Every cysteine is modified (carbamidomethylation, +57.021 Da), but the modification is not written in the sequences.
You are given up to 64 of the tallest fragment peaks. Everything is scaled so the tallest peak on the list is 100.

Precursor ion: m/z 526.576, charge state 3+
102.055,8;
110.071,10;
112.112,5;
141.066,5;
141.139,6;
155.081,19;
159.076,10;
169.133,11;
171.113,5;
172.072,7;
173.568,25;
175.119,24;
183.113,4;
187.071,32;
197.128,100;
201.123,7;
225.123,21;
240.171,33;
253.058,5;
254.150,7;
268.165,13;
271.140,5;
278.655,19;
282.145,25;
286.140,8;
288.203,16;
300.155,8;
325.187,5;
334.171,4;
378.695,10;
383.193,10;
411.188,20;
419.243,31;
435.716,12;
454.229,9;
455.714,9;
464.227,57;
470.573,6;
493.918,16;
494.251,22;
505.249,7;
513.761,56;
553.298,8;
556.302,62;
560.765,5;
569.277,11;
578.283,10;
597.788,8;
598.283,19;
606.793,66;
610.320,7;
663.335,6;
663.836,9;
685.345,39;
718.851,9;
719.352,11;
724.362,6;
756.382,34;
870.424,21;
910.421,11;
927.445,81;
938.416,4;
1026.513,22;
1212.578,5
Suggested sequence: AT(ph)LGEVGNAEHMLR [99%]
PTMs: phosphorylation on T2; Elemental formula: C62H105N20O24PS; Calculated mass: 1576.7069 Da; Explained intensity: 75%; Cleavages seen: 12 of 13; Measured neutral mass: 1576.706 Da; Order taken from the database: A1-T2
Fragment ions:
102.06: E immonium
110.07: H immonium
155.08: b2-98
159.08: internal-GE-28
171.11: internal-LG
172.07: internal-GN
175.12: y1
187.07: internal-GE
253.06: b2
268.17: b3-98
271.14: internal-VGN
278.66: y4^2
282.15: internal-LGE-18
286.14: internal-GEV
288.20: y2
300.16: internal-LGE
325.19: b4-98
334.17: y5-18^2
378.70: y6^2
419.24: y3
435.72: y7^2
454.23: b5-98
455.71: y8-17^2
464.23: y8^2
493.92: prec-98^3
494.25: prec-98^3 isotope
505.25: y9-17^2
513.76: y9^2
553.30: b6-98
556.30: y4
569.28: y10-18^2
578.28: y10^2
597.79: y11-18^2
598.28: y11-17^2
606.79: y11^2
610.32: b7-98
663.34: y12^2
663.84: y12^2 isotope
685.35: y5
724.36: b8-98
756.38: y6
870.42: y7
910.42: y8-17
927.45: y8
1026.51: y9
1212.58: y11

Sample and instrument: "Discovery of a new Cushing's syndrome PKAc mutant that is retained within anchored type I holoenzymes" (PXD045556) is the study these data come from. The study covers Escherichia coli and Homo sapiens. Sample details: material: purified recombinant PKA catalytic subunit; genotype: PKAc W196G; method: nano-LC C18, Orbitrap Fusion, HCD DDA.